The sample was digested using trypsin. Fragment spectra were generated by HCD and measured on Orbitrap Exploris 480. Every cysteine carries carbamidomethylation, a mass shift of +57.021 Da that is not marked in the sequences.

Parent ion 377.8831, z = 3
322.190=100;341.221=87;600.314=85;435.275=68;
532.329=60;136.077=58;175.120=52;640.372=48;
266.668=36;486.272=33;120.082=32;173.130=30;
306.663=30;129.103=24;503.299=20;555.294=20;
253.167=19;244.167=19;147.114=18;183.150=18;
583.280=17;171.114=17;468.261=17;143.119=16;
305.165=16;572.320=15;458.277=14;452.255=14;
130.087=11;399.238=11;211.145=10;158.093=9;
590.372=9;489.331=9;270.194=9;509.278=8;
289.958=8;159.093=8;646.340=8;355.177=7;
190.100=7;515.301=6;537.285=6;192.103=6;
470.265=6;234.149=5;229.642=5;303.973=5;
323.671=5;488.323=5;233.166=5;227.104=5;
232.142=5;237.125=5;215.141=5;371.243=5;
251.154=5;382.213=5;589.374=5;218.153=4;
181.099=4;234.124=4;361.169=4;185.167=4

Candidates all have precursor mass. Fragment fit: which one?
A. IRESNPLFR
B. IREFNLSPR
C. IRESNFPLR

Candidate A.

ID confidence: 99%
Peak assignments: 120.082 = immonium F; 158.093 = y1-17; 175.120 = y1; 183.150 = internal PL-28; 211.145 = internal PL; 253.167 = b2-17; 266.668 = y4^2+; 270.194 = b2; 305.165 = y2-17; 322.190 = y2; 371.243 = a3; 382.213 = b3-17; 399.238 = b3; 435.275 = y3; 458.277 = a4; 468.261 = b4-18; 486.272 = b4; 515.301 = y4-17; 532.329 = y4; 572.320 = a5; 600.314 = b5